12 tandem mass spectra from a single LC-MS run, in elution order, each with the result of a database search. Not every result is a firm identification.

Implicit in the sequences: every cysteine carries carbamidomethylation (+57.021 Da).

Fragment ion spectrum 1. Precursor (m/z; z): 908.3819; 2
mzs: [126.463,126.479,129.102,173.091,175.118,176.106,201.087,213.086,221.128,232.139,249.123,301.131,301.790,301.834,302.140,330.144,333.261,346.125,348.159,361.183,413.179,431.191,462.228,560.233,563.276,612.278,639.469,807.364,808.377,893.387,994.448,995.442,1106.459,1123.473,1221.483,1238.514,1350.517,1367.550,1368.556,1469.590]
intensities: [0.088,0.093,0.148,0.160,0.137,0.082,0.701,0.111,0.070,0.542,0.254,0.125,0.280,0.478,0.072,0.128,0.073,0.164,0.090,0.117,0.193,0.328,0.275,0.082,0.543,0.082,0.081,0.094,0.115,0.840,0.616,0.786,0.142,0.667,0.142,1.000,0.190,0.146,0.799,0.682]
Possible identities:
#1 EAFTEDETSNETTEGR (0.99)
Protein: BHLH domain-containing protein (SMACR_03831, A0A8S8ZJ99); Taxon: Sordaria macrospora; Peptide ends: one end was not made by the enzyme
Fragment annotation: 175.118 = y1, 232.139 = y2, 361.183 = y3, 462.228 = y4, 563.276 = y5, 893.387 = y8, 994.448 = y9, 1123.473 = y10, 1238.514 = y11, 1367.550 = y12, 201.087 = b2, 348.159 = b3, 1106.459 = y10-NH3, 1221.483 = y11-NH3, 1350.517 = y12-NH3, 330.144 = b3-H2O, 431.191 = b4-H2O, 560.233 = b5-H2O, 173.091 = a2, 221.128 = internal FT-CO, 249.123 = internal FT, 346.125 = internal TED

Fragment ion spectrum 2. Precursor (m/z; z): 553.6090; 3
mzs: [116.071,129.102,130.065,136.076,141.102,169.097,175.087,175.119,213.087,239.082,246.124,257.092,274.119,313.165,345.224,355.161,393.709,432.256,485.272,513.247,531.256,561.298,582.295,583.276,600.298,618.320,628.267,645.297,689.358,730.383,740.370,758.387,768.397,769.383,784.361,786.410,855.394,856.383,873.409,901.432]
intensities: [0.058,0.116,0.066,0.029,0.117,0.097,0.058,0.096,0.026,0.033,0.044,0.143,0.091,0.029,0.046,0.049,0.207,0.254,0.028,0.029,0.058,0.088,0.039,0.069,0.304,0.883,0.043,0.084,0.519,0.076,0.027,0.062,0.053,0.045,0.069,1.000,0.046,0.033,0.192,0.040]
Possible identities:
#1 AW[+15.9949]KENLDPAGESGIR (0.75)
Fragment annotation: 175.119 = y1, 345.224 = y3, 432.256 = y4, 561.298 = y5, 618.320 = y6, 689.358 = y7, 786.410 = y8, 393.709 = y8++, 901.432 = y9, 274.119 = b2, 531.256 = b4, 645.297 = b5, 758.387 = b6, 873.409 = b7, 768.397 = y8-H2O, 769.383 = y8-NH3, 513.247 = b4-H2O, 628.267 = b5-NH3, 740.370 = b6-H2O, 855.394 = b7-H2O, 856.383 = b7-NH3, 246.124 = a2, 730.383 = a6, 141.102 = internal PA-CO, 169.097 = internal PA, 213.087 = internal DP, 355.161 = internal PAGE, 485.272 = internal KENL

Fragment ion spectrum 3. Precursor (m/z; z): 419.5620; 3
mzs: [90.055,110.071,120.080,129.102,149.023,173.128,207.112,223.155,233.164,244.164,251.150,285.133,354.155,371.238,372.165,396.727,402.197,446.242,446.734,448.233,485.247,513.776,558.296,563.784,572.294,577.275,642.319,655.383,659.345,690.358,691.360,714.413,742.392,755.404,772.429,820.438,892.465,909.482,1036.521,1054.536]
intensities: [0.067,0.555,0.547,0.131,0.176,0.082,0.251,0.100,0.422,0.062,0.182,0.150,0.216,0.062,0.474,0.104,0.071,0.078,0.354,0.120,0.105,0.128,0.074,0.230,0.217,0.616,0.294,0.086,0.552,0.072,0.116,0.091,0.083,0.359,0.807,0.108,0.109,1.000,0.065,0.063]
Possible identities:
#1 ISFHLTRPSQA (0.99)
Protein: CENP-V/GFA domain-containing protein (SMACR_06832, A0A8S8ZPA1); Taxon: Sordaria macrospora; Peptide ends: one end was not made by the enzyme
Fragment annotation: 90.055 = y1, 402.197 = y4, 558.296 = y5, 659.345 = y6, 772.429 = y7, 909.482 = y8, 572.294 = y10++, 485.247 = b4, 642.319 = y6-NH3, 755.404 = y7-NH3, 892.465 = y8-NH3, 446.242 = y8-H2O++, 446.734 = y8-NH3++, 563.784 = y10-NH3++, 173.128 = a2, 223.155 = internal HL-CO, 251.150 = internal HL, 285.133 = internal FH, 354.155 = internal SFH-H2O, 371.238 = internal LTR, 372.165 = internal SFH, 110.071 = H immonium, 120.080 = F immonium

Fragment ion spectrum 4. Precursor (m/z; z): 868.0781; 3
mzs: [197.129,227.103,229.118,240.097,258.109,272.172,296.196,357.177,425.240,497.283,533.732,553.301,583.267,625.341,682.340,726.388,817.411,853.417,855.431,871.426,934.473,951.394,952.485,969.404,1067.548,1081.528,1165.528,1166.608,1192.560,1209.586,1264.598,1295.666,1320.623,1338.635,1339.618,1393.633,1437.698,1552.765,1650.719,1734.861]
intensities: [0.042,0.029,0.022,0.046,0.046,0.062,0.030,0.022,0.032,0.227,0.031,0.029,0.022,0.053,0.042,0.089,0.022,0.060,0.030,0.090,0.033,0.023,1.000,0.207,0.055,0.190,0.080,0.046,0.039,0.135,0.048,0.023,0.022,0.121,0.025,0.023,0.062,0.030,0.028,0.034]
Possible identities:
#1 SSSKVAS[+79.9663]GGGAPVVEQEPETQPQPR (0.30)
#2 SS[+79.9663]SKVASGGGAPVVEQEPETQPQPR (0.25)
#3 SSS[+79.9663]KVASGGGAPVVEQEPETQPQPR (0.25)
#4 S[+79.9663]SSKVASGGGAPVVEQEPETQPQPR (0.15)
Protein: BTB domain-containing protein (SMACR_07310, A0A8S8ZHR1); Taxon: Sordaria macrospora
Fragment annotation under the best match: 272.172 = y2, 497.283 = y4, 625.341 = y5, 726.388 = y6, 855.431 = y7, 952.485 = y8, 1081.528 = y9, 1209.586 = y10, 1338.635 = y11, 1437.698 = y12, 817.411 = y14++, 969.404 = b11, 533.732 = b12++, 1165.528 = b13, 583.267 = b13++, 1264.598 = b14, 1393.633 = b15, 934.473 = y8-H2O, 1192.560 = y10-NH3, 1320.623 = y11-H2O, 871.426 = b11-H3PO4, 951.394 = b11-H2O, 1067.548 = b13-H3PO4, 1166.608 = b14-H3PO4, 1295.666 = b15-H3PO4, 1552.765 = b17-H3PO4, 197.129 = internal PV, 227.103 = internal EP, 229.118 = internal VE, 240.097 = internal EQ-H2O, 258.109 = internal EQ, 296.196 = internal PVV, 357.177 = internal VEQ, 425.240 = internal PVVE, 553.301 = internal PVVEQ, 682.340 = internal PVVEQE

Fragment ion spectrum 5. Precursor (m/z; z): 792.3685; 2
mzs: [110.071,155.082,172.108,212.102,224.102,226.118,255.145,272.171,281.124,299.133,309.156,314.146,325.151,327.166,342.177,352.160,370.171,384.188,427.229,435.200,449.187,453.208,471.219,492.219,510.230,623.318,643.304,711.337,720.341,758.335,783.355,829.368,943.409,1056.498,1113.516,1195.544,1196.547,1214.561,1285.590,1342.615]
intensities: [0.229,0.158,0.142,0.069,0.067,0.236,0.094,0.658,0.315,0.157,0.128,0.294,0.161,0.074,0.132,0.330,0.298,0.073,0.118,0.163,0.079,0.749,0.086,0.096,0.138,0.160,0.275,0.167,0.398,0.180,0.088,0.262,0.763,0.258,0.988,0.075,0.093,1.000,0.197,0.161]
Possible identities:
#1 SGPGATGINADSELSHA (0.99)
Protein: MPN domain-containing protein (SMACR_02307, A0A8S9A0N4); Taxon: Sordaria macrospora; Peptide ends: one end was not made by the enzyme
Fragment annotation: 314.146 = y3, 427.229 = y4, 643.304 = y6, 758.335 = y7, 829.368 = y8, 943.409 = y9, 1056.498 = y10, 1113.516 = y11, 1214.561 = y12, 1285.590 = y13, 1342.615 = y14, 720.341 = y15++, 299.133 = b4, 370.171 = b5, 471.219 = b6, 1196.547 = y12-H2O, 711.337 = y15-H2O++, 224.102 = b3-H2O, 281.124 = b4-H2O, 352.160 = b5-H2O, 453.208 = b6-H2O, 510.230 = b7-H2O, 623.318 = b8-H2O, 342.177 = a5, 783.355 = precursor-H2O++, 155.082 = internal GP, 212.102 = internal GPG, 226.118 = internal PGA, 327.166 = internal PGAT, 384.188 = internal PGATG, 110.071 = H immonium

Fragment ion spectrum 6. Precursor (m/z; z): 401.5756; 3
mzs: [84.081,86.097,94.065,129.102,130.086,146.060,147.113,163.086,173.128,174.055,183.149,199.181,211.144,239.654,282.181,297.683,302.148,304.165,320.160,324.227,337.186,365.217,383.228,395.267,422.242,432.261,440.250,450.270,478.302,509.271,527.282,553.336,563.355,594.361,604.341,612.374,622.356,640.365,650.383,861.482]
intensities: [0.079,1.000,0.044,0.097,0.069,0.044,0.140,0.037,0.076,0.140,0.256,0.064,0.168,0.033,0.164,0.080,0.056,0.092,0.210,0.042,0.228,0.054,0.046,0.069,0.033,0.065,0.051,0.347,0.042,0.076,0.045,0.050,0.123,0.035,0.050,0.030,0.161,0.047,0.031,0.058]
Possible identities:
#1 IPIATGSLIW[+3.9949]K (0.90)
Protein: Uncharacterized protein (SMACR_04390, A0A8S8ZSW1); Taxon: Sordaria macrospora
Fragment annotation: 147.113 = y1, 337.186 = y2, 450.270 = y3, 563.355 = y4, 282.181 = y4++, 650.383 = y5, 440.250 = y8++, 211.144 = b2, 324.227 = b3, 395.267 = b4, 553.336 = b6, 640.365 = b7, 129.102 = y1-H2O, 130.086 = y1-NH3, 320.160 = y2-NH3, 432.261 = y3-H2O, 861.482 = y8-H2O, 478.302 = b5-H2O, 622.356 = b7-H2O, 183.149 = a2, 612.374 = a7, 304.165 = internal IW[+3.9949], 383.228 = internal PIAT, 527.282 = internal PIATGS, 84.081 = K-NH3 immonium, 86.097 = L/I immonium

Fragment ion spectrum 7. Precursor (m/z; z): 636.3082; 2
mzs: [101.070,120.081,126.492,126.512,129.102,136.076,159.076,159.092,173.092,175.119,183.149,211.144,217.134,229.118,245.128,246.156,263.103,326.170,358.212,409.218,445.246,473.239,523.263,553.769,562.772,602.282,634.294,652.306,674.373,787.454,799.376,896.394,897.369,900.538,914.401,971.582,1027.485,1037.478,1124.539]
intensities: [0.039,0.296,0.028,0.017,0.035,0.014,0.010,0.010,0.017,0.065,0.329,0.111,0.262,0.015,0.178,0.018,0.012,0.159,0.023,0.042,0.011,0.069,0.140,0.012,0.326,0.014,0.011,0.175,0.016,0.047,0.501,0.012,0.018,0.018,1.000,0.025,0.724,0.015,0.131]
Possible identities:
#1 FPLDFENYAR (0.99)
Protein: beta-glucosidase (SMACR_02293, A0A8S8ZHS7); Taxon: Sordaria macrospora; Peptide ends: one end was not made by the enzyme
Fragment annotation: 175.119 = y1, 246.156 = y2, 409.218 = y3, 523.263 = y4, 652.306 = y5, 799.376 = y6, 914.401 = y7, 1027.485 = y8, 1124.539 = y9, 562.772 = y9++, 245.128 = b2, 358.212 = b3, 473.239 = b4, 634.294 = y5-H2O, 896.394 = y7-H2O, 897.369 = y7-NH3, 553.769 = y9-H2O++, 217.134 = a2, 445.246 = a4, 183.149 = internal PL-CO, 211.144 = internal PL, 229.118 = internal LD, 263.103 = internal DF, 326.170 = internal PLD, 602.282 = internal PLDFE, 120.081 = F immonium, 136.076 = Y immonium

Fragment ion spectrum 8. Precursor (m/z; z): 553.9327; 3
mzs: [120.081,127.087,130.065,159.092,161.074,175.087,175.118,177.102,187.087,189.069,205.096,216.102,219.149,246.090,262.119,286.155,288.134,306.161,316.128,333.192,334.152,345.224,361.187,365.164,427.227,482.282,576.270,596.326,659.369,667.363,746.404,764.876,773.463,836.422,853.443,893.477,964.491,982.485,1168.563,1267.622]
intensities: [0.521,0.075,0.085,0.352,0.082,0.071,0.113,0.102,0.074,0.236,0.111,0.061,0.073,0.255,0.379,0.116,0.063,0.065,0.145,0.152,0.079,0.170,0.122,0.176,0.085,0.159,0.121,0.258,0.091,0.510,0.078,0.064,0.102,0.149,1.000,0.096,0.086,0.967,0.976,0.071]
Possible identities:
#1 MGGFVWEWANHGLR (0.99)
Protein: beta-galactosidase (SMACR_06980, A0A8S8ZLJ7); Taxon: Sordaria macrospora; Peptide ends: one end was not made by the enzyme
Fragment annotation: 175.118 = y1, 345.224 = y3, 482.282 = y4, 596.326 = y5, 667.363 = y6, 853.443 = y7, 427.227 = y7++, 982.485 = y8, 1168.563 = y9, 1267.622 = y10, 764.876 = y13++, 189.069 = b2, 246.090 = b3, 836.422 = y7-NH3, 576.270 = y9-NH3++, 161.074 = a2, 177.102 = internal GF-CO, 205.096 = internal GF, 262.119 = internal GGF, 286.155 = internal VW, 288.134 = internal WE-CO, 316.128 = internal WE, 361.187 = internal GGFV, 120.081 = F immonium, 159.092 = W immonium

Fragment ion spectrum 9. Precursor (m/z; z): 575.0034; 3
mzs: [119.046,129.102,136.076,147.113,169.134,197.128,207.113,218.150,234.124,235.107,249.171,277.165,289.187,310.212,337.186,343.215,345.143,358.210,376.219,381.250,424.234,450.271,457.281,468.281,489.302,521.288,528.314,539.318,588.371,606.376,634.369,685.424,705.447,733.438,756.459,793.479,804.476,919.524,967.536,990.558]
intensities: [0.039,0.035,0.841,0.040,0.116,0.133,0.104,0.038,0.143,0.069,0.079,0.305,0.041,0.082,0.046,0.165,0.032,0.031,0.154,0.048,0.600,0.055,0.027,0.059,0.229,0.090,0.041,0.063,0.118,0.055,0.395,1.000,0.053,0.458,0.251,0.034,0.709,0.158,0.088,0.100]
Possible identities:
#1 [+26.0157]-IHFPLVAYAPVISAAK (0.90)
Protein: Tubulin alpha chain (SMACR_08161, A0A8S8ZBB6); Taxon: Sordaria macrospora
Fragment annotation: 147.113 = y1, 218.150 = y2, 289.187 = y3, 376.219 = y4, 489.302 = y5, 588.371 = y6, 685.424 = y7, 343.215 = y7++, 756.459 = y8, 919.524 = y9, 990.558 = y10, 277.165 = b2, 424.234 = b3, 521.288 = b4, 634.369 = b5, 733.438 = b6, 804.476 = b7, 967.536 = b8, 129.102 = y1-H2O, 358.210 = y4-H2O, 249.171 = a2, 606.376 = a5, 705.447 = a6, 169.134 = internal PV-CO, 197.128 = internal PV, 207.113 = internal AY-CO, 235.107 = internal AY, 310.212 = internal PLV, 381.250 = internal PLVA, 457.281 = internal FPLV, 468.281 = internal PVISA, 539.318 = internal PVISAA, 136.076 = Y immonium

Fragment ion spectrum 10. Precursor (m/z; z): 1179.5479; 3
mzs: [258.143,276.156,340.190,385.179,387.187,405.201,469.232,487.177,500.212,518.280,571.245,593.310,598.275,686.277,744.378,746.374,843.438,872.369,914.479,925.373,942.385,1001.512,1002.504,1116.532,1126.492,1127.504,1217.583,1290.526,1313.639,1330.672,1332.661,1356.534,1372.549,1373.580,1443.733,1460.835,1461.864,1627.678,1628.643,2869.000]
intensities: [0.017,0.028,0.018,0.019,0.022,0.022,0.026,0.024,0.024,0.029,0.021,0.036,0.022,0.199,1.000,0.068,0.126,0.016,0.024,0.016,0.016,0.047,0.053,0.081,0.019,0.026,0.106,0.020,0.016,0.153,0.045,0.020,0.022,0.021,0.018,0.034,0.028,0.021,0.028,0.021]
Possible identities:
#1 AQGGADADPDM[+15.9949]NDLANAFNSTILTDSAVPELEEK with an M+1 precursor (0.80)
Fragment annotation: 276.156 = y2, 405.201 = y3, 518.280 = y4, 744.378 = y6, 843.438 = y7, 914.479 = y8, 1001.512 = y9, 1116.532 = y10, 1217.583 = y11, 1330.672 = y12, 1443.733 = y13, 385.179 = b5, 500.212 = b6, 571.245 = b7, 686.277 = b8, 258.143 = y2-H2O, 387.187 = y3-H2O, 1313.639 = y12-NH3

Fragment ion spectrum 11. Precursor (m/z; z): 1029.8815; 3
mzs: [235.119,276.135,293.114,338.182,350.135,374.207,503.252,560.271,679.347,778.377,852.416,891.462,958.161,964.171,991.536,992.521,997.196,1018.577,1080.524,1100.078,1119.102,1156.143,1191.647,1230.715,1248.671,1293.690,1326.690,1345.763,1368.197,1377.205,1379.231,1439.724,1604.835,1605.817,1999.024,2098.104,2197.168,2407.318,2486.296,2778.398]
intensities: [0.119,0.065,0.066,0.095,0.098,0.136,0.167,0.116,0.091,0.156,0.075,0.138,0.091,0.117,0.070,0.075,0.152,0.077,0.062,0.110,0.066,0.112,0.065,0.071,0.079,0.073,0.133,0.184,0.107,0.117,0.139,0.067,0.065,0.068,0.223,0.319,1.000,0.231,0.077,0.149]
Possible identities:
#1 VILNAGHVSFVDGREDFLKTVLPFLGEN with an M+1 precursor (0.60)
#2 LTESLGTFHAFASFASFLVFLLHGRYR (0.10)
Fragment annotation under the best match: 1230.715 = y11, 2098.104 = b19, 1100.078 = b20++, 1604.835 = y14-NH3

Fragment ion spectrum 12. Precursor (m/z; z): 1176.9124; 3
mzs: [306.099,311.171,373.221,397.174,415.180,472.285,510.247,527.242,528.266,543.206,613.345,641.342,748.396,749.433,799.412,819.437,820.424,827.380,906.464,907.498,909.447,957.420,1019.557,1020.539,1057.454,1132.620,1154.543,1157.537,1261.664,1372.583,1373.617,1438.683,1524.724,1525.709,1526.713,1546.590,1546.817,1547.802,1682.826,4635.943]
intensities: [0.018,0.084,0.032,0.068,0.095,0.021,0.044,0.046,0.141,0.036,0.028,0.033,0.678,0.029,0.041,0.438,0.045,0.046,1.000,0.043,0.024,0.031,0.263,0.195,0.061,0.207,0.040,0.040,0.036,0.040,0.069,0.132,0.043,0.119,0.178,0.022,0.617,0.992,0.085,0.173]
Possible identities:
#1 ISFADASW[+31.9898]FVTDPNVGSGVPTSELISAPYLAER (0.35)
Fragment annotation: 748.396 = y6, 819.437 = y7, 906.464 = y8, 1019.557 = y9, 1132.620 = y10, 1261.664 = y11, 1546.817 = y14, 1057.454 = b9, 1372.583 = b12, 311.171 = internal PNV, 415.180 = internal PTSE, 528.266 = internal PTSEL

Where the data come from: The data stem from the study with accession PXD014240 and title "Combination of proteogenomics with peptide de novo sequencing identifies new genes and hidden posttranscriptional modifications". Derived from Sordaria macrospora. The sample: strain: R19027 (wild type); genotype: wild type; genome: PRJNA391581; material: mycelium; time: 7 days; medium: BMM liquid medium; method: trypsin digestion, pH 8. Proteins were cut into peptides with trypsin.